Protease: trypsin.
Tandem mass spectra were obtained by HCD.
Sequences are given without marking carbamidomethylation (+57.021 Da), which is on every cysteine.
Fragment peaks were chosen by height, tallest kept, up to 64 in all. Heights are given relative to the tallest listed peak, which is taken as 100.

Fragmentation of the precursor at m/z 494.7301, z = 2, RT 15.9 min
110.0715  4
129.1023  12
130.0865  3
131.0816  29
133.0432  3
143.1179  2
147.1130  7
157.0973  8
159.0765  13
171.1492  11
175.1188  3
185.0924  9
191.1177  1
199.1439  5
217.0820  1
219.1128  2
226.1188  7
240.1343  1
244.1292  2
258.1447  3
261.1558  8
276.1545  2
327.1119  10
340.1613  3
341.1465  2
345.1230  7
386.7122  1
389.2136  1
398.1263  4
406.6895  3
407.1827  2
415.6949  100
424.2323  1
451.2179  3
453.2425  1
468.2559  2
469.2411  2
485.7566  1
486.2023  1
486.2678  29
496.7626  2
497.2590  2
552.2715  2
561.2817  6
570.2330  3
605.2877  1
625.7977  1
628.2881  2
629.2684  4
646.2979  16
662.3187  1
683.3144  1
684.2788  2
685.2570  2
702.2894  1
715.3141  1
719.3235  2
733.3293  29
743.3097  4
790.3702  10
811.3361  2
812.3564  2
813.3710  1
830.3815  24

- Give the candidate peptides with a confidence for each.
  SAPSCPQNK (high, 99%)

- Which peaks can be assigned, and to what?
  147.1130: y(1); 261.1558: y(2); 389.2136: y(3); 486.2678: y(4); 646.2979: y(5); 733.3293: y(6); 830.3815: y(7); 415.6949: y(7)^2; 451.2179: y(8)^2; 159.0765: b(2); 129.1023: y(1)-H2O; 130.0865: y(1)-NH3; 244.1292: y(2)-NH3; 468.2559: y(4)-H2O; 469.2411: y(4)-NH3; 629.2684: y(5)-NH3; 715.3141: y(6)-H2O; 406.6895: y(7)-H2O^2; 407.1827: y(7)-NH3^2; 131.0816: a(2); 157.0973: int PS-CO; 185.0924: int PS; 226.1188: int PQ; 327.1119: int PSC-H2O; 340.1613: int PQN; 345.1230: int PSC; 570.2330: int PSCPQ; 684.2788: int PSCPQN; 133.0432: imm(C(cam))

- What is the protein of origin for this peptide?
  Eosinophil peroxidase (EPX, P11678), residues 287 to 295.

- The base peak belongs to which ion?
  m/z 415.6949 represents y(7)^2, namely the last 7 residues (PSCPQNK), charge 2+.

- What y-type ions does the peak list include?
  y1, y2, y3, y4, y5, y6, y7 and y8.